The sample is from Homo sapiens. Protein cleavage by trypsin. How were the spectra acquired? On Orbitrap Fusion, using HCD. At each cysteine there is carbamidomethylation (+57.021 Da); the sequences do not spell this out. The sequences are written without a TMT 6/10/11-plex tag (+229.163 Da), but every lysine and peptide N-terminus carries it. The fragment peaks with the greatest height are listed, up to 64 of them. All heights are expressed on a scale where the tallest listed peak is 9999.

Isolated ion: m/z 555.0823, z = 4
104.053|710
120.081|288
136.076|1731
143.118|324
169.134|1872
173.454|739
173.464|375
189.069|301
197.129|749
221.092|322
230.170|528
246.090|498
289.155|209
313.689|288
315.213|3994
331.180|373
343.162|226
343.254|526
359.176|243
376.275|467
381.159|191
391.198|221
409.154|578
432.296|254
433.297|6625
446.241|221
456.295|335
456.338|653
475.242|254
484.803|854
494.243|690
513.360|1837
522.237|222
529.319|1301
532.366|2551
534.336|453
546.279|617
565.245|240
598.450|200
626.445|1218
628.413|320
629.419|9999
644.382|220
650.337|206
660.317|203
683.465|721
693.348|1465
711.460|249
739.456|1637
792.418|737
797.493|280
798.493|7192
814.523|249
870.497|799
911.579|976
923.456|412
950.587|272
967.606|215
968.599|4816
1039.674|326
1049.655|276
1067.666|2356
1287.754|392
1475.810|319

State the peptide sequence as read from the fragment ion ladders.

The precursor has m/z 555.0823 and charge 4+, which gives a neutral mass of 2216.300 Da.

y ions, from the C-terminus, starting at water plus a proton (19.018):
y1 376.275: +357.257 = K(+229.16)
y2 433.297: +57.022 = G
y3 532.366: +99.069 = V
y4 629.419: +97.053 = P
Delta (MH+ - last y): 1587.89 = a gap, not read here

The b series goes from the N-terminus, and its starting value is a proton (1.007):
b1 343.254: +342.247 = L/I with the terminal +229.16
b2 456.338: +113.084 = L/I
b3 513.360: +57.022 = G
b4 626.445: +113.085 = L/I
b5 683.465: +57.020 = G
b6 798.493: +115.028 = D
b7 911.579: +113.086 = L/I
b8 968.599: +57.020 = G
b9 1067.666: +99.067 = V
b11 1287.754: +220.088 = a mass that would fit G + Y
b13 1475.810: +188.056 = a mass that would fit G + M

Across the two ladders, b 1475.810 to the complement of y 629.419: 113.09 = L/I

So far the sequence reads LLGLGDLGV{220.088}{188.056}LPVGK, with masses in place of the unread parts. Read L as L or I.

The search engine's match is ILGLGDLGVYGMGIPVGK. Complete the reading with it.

220.088 = YG (calculated 220.085)
188.056 = MG (calculated 188.062)
Total: 2216.301 Da calculated, 2216.300 Da from the precursor.

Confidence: high
Fragment ions:
376.275: y1+
433.297: y2+
532.366: y3+
629.419: y4+
315.213: y4++
343.254: b1+
456.338: b2+
513.360: b3+
626.445: b4+
683.465: b5+
798.493: b6+
911.579: b7+
968.599: b8+
1067.666: b9+
1287.754: b11+
1475.810: b13+
950.587: b8-H2O+
1049.655: b9-H2O+
598.450: a4+
1039.674: a9+
169.134: internal PV-CO
189.069: internal GM
197.129: internal PV
221.092: internal YG
246.090: internal GMG
343.162: internal GLGD
359.176: internal GMGI
409.154: internal YGMG
104.053: immonium M
136.076: immonium Y
230.170: intact tag
Apparently also in the isolation window: EGLPLMVFANWR (3+), giving y3+ 475.242, b3+ 529.319, y4+ 546.279, y5+ 693.348, b5+ 739.456, y6+ 792.418, b6+ 870.497, y7+ 923.456